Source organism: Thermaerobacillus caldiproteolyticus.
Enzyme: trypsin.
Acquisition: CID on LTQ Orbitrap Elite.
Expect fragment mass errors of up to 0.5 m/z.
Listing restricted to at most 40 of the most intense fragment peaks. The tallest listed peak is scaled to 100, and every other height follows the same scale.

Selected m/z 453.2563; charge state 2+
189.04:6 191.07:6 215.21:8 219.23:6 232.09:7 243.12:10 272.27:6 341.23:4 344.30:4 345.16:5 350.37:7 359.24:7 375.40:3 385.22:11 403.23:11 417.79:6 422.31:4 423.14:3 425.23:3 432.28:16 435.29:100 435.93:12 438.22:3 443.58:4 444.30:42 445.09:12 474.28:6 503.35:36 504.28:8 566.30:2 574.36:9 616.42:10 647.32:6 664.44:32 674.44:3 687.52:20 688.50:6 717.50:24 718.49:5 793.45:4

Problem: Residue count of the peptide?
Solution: Residues: 9.

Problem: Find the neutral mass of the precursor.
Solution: (m/z − 1.00728) × 2 = 904.498 Da.

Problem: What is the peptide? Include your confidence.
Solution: STTIASLGR
How sure: confident

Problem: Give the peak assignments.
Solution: b2+ 189.04, y2-NH3+ 215.21, y2+ 232.09, b3-H2O+ 272.27, y3+ 345.16, y7++ 359.24, b4-H2O+ 385.22, b4+ 403.23, y4+ 432.28, precursor-H2O++ 444.30, b5+ 474.28, y5+ 503.35, y5+ 13C 504.28, y6+ 616.42, b7+ 674.44, y7+ 717.50, y7+ 13C 718.49

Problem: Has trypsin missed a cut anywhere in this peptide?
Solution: None present.

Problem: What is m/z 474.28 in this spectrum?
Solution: m/z 474.28 is labelled b5+, which refers to the first 5 residues (STTIA), charge 1+.

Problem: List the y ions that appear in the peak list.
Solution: y2, y3, y4, y5, y6 and y7.